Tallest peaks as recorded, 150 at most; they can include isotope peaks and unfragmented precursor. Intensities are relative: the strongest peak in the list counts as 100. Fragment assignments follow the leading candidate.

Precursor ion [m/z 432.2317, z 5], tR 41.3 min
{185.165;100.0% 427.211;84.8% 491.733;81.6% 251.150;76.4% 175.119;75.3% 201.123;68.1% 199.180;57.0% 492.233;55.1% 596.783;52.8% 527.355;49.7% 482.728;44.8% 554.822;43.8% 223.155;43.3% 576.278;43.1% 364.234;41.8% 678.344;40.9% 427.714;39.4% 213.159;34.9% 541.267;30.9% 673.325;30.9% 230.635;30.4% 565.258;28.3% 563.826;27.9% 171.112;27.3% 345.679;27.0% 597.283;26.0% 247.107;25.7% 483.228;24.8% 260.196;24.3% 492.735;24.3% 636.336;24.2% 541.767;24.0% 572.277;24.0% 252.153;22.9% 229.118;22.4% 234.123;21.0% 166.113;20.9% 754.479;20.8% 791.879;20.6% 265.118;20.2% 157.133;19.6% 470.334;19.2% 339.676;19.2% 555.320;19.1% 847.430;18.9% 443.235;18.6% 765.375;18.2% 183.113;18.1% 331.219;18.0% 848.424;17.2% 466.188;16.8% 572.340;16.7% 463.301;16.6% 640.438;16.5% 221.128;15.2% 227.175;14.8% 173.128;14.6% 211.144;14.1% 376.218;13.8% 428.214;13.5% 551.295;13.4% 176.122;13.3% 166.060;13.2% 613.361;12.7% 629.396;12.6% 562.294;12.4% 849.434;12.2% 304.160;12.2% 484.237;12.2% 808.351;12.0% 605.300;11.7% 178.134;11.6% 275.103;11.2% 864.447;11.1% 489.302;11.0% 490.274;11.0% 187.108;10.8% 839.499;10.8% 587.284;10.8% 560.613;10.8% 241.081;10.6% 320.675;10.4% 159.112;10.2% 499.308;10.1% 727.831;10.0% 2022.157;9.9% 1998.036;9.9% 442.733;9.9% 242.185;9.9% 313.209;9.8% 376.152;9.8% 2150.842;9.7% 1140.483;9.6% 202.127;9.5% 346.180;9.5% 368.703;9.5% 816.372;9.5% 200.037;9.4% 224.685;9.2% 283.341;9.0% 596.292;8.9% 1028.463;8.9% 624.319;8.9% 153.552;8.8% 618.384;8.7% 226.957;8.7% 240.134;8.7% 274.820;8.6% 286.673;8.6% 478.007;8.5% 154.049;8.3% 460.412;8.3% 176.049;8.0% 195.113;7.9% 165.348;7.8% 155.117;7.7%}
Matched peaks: 175.12 y1 +R, 331.22 y2 +R, 166.11 y2(2+), 230.64 y3(2+) +E, 345.68 y5(2+) +TE, 427.21 y6(2+) +Y, 491.73 y7(2+) +E, 541.27 y8(2+) +V, 605.30 y9(2+) +Q, 213.16 b2 +VI, 463.30 b4 +LH, 313.21 y2-18, 443.24 y3-17, 572.28 y4-17, 673.33 y5-17, 482.73 y7-18(2+), 596.29 y9-18(2+), 596.78 y9-17(2+), 185.17 a2, 364.23 internal-ILH, 176.12 y1 M+1, 346.18 y5(2+) M+1, 427.71 y6(2+) M+1, 428.21 y6(2+) M+2, 483.23 y7-18(2+) M+1, 492.23 y7(2+) M+1, 492.74 y7(2+) M+2, 541.77 y8(2+) M+1, 597.28 y9-17(2+) M+1
Peptide: VILHLKEDQVEYTEERR, firm
Modifications: none
Theoretical neutral mass: 2156.1226 Da
Precursor error: -0.2 ppm
Explained intensity: 40%
Protein match: Heat shock protein 90, alpha (cytosolic), class A member 1, tandem duplicate 2 (hsp90aa1.2, A0A8C4DEJ3)
Location: 182-198
Protein's organism: Dicentrarchus labrax
Observed mass: 2156.122 Da
Order not shown by the fragments: V1-I2, L3-H4, L5-D8, T13-E14

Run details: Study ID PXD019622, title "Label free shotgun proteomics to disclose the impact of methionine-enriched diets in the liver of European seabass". Biological source: Dicentrarchus labrax. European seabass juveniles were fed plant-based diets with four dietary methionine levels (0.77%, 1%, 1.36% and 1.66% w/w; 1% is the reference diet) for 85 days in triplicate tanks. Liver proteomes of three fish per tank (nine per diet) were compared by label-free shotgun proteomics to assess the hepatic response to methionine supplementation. Sample details: material: liver; time: 85 days of feeding. Peptides were generated by digestion with trypsin. Which instrument? Q Exactive.